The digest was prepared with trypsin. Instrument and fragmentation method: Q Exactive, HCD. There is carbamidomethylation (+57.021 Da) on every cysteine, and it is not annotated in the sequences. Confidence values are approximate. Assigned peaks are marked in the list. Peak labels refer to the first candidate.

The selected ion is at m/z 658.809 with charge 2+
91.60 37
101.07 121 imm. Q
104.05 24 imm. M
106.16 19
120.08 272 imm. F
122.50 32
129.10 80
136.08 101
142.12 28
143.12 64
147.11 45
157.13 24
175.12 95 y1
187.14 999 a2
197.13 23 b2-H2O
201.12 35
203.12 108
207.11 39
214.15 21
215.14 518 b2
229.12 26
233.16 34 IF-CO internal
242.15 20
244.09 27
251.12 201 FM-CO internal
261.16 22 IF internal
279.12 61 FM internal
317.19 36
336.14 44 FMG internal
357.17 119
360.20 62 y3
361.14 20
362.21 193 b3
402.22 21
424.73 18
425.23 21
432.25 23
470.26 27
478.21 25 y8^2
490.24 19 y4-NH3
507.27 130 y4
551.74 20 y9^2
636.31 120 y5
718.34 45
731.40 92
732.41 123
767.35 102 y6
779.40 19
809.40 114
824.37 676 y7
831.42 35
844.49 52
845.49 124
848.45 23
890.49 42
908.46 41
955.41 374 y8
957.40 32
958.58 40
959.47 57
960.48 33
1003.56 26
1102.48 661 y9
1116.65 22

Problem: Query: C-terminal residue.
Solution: Arginine [R].

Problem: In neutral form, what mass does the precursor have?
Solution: That works out to 1315.603 Da: (m/z − 1.00728) × 2.

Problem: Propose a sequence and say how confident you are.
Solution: TIFMGMEFGQR (secure)

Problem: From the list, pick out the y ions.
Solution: y1, y3, y4, y5, y6, y7, y8 and y9.

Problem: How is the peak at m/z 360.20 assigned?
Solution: m/z 360.20 is assigned as y3, that is, the last 3 residues (GQR), charge 1+.